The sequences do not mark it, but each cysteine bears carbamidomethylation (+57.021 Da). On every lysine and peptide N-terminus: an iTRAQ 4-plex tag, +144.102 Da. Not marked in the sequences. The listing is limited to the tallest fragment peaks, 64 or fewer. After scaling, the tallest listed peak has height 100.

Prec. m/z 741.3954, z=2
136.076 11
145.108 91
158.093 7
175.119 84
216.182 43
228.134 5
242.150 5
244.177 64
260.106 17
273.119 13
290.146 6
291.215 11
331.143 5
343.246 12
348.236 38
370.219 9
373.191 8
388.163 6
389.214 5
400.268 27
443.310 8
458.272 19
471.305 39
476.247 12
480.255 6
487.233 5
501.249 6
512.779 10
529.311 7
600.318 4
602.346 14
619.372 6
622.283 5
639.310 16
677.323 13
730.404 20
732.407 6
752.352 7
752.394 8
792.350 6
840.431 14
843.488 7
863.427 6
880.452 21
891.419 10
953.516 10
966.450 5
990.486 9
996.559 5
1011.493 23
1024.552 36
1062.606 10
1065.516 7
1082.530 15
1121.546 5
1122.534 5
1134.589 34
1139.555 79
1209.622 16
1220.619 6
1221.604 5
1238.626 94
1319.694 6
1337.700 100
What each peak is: y11 (1238.63); tag ion (145.11); y1 (175.12); y10 (1139.56); b1 (244.18); a1 (216.18); b4 (471.31); b3 (400.27); y8 (1011.49); y7 (880.45); b6 (730.40); int MQ (260.11); y5 (639.31); y9 (1082.53); b5 (602.35); y2-NH3 (273.12); b2 (343.25); y4 (476.25); imm Y (136.08); y6 (752.39); int MQL (373.19); a4 (443.31); y1-NH3 (158.09); b7 (843.49); int GAMQ (388.16); y7-NH3 (863.43); y2 (290.15); y11-H2O (1220.62); y11-NH3 (1221.60); int AMQ (331.14); y10-NH3 (1122.53); int QL (242.15); y5-NH3 (622.28); int VGA (228.13); y3 (389.21); y10-H2O (1121.55)
Plausible peptides: {"VVGAMQLYSVDR": 0.99}
Formula: C62[13C]3H108N17[15N]O19S
Calculated monoisotopic mass: 1480.7830 Da
Intensity explained: 66%
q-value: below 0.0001
Precursor neutral mass: 1480.776 Da
Residues the ladder does not order: none

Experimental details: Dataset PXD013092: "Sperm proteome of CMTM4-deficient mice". This one is from Mus musculus. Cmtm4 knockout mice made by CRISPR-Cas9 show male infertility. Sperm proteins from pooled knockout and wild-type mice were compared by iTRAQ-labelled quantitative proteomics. Recorded for this sample: material: sperm; itraq mix: Cmtm4 knockout and wild type. Enzyme: trypsin. Note that the instrument was Q Exactive.